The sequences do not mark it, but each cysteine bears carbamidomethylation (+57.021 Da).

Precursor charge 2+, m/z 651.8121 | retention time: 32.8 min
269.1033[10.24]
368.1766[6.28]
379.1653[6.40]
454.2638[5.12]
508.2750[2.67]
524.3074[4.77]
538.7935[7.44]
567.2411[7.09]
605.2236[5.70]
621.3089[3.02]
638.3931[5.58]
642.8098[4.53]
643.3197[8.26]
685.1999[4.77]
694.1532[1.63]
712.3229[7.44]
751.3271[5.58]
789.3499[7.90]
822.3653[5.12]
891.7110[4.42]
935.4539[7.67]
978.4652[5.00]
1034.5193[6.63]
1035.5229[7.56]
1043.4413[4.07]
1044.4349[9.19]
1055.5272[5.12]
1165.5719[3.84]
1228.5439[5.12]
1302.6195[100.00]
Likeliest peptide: HMVIACTDDLK
Certainty: firm
Mods: only the fixed ones
Chemical formula: C54H91N15O18S2
Calculated mass: 1301.6108 Da
Backbone bonds with an ion: 7 of 10
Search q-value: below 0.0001
Taxon: Flavobacterium johnsoniae
Neutral mass: 1301.610 Da
Order not shown by the fragments: T7-D9, L10-K11
Identified fragments:
* 269.10 = b2
* 368.18 = b3
* 642.81 = precursor-H2O 2+
* 712.32 = b6
* 751.33 = y6
* 822.37 = y7
* 935.45 = y8
* 1034.52 = y9
* 1035.52 = y9 isotope
* 1043.44 = b9
* 1165.57 = y10
* 1302.62 = precursor

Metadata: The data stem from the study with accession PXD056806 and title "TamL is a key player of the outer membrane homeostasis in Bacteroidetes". The sample is from Flavobacterium johnsoniae. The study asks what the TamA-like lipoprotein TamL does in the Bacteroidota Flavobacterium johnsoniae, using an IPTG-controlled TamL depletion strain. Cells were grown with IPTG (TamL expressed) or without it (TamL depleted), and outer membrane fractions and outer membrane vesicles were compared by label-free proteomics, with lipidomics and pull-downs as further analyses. The sample: medium: CYE medium. Peptides were generated by digestion with trypsin. Mass spectrometer: timsTOF Pro.